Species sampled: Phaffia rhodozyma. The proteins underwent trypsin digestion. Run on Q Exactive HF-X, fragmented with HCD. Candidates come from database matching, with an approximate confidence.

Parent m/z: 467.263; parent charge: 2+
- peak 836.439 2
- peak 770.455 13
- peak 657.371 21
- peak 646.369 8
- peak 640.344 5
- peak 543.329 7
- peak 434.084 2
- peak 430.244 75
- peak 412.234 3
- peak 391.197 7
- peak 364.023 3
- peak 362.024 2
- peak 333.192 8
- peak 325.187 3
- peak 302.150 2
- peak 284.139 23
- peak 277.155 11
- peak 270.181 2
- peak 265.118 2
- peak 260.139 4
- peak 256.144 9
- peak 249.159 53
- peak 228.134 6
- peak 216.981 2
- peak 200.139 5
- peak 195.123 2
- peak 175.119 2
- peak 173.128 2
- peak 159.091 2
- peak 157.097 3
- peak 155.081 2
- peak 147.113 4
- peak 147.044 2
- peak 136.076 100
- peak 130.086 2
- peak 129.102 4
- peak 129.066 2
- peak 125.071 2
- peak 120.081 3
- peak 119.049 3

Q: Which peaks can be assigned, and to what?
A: 147.113 y1, 333.192 y2, 430.244 y3, 543.329 y4, 657.371 y5, 770.455 y6, 277.155 b2, 391.197 b3, 129.102 y1-H2O, 130.086 y1-NH3, 412.234 y3-H2O, 640.344 y5-NH3, 249.159 a2, 200.139 int. LN-CO, 228.134 int. LN, 256.144 int. PW-CO, 284.139 int. PW, 325.187 int. NIP, 136.076 Y immonium, 159.091 W immonium

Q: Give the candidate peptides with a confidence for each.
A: YLNIPWK
Estimated confidence: firm
Could also be: n/a

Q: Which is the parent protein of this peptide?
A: Peptide hydrolase (A0A0F7SIQ9), residues 335 to 341.

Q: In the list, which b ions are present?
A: b2 and b3.